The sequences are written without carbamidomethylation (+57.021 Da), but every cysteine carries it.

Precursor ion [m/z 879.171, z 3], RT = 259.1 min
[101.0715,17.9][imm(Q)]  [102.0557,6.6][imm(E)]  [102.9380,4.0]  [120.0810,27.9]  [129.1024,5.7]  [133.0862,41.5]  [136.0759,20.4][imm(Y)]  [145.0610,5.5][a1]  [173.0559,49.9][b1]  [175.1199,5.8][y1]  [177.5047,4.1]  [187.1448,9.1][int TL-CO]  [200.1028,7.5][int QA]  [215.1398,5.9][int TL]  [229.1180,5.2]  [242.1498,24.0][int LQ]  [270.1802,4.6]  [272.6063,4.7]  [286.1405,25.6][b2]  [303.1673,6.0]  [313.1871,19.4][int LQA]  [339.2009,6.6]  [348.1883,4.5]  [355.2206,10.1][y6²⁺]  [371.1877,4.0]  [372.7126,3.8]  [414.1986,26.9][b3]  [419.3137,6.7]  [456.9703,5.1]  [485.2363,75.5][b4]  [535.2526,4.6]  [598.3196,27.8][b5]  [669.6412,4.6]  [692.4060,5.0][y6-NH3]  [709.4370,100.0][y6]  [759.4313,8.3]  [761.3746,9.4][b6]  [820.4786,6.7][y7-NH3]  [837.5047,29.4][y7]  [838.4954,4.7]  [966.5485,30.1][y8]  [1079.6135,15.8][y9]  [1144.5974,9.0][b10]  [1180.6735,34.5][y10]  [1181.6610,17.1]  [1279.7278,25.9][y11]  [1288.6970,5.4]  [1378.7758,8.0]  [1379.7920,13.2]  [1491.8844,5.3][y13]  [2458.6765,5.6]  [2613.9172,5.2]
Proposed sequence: (carb)-ELQALYALQALVVTLEQPPNLLR
Probability: 99%
Modifications: carbamylation on the N-terminus
Monoisotopic mass: 2634.4745 Da
Explained intensity: 74%
Cleavages seen: 14 of 22
Source protein: Eukaryotic translation initiation factor 4 gamma 1 (EIF4G1, Q04637)
Location: 1521-1543
Protein's organism: Homo sapiens
Observed mass: 2634.491 Da

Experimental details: The sample was prepared from Homo sapiens. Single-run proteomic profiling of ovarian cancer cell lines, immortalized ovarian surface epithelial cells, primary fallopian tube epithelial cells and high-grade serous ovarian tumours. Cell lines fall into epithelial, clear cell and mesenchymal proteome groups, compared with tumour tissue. Sample details: material: cell line; strain: TOV112DR. Enzyme: trypsin. The experiment used HCD for fragmentation.